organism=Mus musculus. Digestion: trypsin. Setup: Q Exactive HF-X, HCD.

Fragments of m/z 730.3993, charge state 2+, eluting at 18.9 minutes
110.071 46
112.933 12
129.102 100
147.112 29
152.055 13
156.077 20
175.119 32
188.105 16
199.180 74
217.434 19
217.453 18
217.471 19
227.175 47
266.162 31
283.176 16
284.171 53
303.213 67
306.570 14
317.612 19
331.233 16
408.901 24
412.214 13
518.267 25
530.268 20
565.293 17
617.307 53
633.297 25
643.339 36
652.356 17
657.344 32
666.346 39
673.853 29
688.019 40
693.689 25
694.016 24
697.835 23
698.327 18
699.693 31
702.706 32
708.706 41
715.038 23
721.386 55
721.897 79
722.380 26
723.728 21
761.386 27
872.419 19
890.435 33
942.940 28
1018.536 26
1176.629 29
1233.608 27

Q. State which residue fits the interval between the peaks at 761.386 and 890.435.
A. Observed 129.049, residue mass 129.043, matched to glutamate (E).

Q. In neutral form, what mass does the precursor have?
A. Computed: 1458.784 Da. Method: (m/z − 1.00728) × 2.

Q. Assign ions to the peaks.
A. 147.112 (y1+ +K), 284.171 (y2+ +H), 518.267 (y4+ +AY), 633.297 (y5+ +D), 761.386 (y6+ +K), 890.435 (y7+ +E), 1018.536 (y8+ +K), 1233.608 (y10+ +SQ), 617.307 (y10++), 673.853 (y11++ +L), 227.175 (b2+ +LL), 1176.629 (b10+), 657.344 (b11++ +H), 129.102 (y1-H2O+), 266.162 (y2-H2O+), 872.419 (y7-H2O+), 565.293 (y9-NH3++), 199.180 (a2+), 721.386 (precursor-H2O++), 721.897 (precursor-NH3++), 110.071 (imm H)

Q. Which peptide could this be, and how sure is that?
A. LLSQKEKDAYHK
Conf.: 99%
Could also be: n/a